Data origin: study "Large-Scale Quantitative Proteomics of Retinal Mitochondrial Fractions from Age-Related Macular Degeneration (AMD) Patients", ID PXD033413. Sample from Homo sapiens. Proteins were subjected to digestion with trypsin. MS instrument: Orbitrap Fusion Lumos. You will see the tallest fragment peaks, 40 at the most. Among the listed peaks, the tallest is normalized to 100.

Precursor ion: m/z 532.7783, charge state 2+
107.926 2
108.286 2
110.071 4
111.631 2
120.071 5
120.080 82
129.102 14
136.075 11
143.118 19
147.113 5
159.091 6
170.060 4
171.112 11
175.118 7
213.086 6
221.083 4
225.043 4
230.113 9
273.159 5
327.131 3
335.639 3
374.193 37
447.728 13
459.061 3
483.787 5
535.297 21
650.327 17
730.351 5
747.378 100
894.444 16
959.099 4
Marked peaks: {"175.12": "y1", "535.30": "y4", "650.33": "y5", "747.38": "y6", "374.19": "y6++", "894.44": "y7", "447.73": "y7++", "171.11": "b2", "730.35": "y6-NH3", "143.12": "a2", "213.09": "internal PD", "327.13": "internal PDN", "120.08": "Imm-F"}
Proposed peptides:
1) GLFPDNFVR - 99%
Calculated mass: 1063.5451 Da
Precursor error: -2.8 ppm
Share of listed intensity explained: 78%
Cleavages seen: 5 of 8
Protein match: SH3 domain-containing kinase-binding protein 1 (SH3KBP1, Q96B97)
Taxon: Homo sapiens
Observed mass: 1063.542 Da
Residues whose order the peaks leave open: G1-L2, N6-V8